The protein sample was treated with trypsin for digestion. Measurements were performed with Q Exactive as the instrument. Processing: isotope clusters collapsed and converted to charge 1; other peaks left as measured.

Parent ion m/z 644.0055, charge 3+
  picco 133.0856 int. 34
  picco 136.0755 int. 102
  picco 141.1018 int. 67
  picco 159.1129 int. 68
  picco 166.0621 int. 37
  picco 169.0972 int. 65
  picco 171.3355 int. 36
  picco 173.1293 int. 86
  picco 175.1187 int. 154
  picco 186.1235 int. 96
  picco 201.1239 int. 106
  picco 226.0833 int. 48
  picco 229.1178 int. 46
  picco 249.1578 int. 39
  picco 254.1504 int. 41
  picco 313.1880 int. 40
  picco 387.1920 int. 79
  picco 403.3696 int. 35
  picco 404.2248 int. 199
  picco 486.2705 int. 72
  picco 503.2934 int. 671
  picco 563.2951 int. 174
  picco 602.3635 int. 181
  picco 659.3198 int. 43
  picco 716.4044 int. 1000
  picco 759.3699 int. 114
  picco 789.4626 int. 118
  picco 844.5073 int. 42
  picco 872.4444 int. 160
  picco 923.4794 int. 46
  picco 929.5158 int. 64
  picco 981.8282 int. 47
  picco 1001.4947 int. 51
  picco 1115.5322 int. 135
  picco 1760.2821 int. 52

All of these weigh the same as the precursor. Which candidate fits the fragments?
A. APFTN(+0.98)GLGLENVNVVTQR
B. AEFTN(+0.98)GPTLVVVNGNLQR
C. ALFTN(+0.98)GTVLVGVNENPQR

Which one? A, APFTN(+0.98)GLGLENVNVVTQR. Series b and y, matched ions: 11 for A, 1 for B and 2 for C.

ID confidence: probable
What each peak is: 141.1018: a2, 169.0972: b2, 173.1293: int. VT-CO, 175.1187: y1, 201.1239: int. VT, 313.1880: int. VNV, 404.2248: y3, 486.2705: y4-NH3, 503.2934: y4, 602.3635: y5, 716.4044: y6, 759.3699: b8, 872.4444: b9, 929.5158: y8, 1001.4947: b10, 1115.5322: b11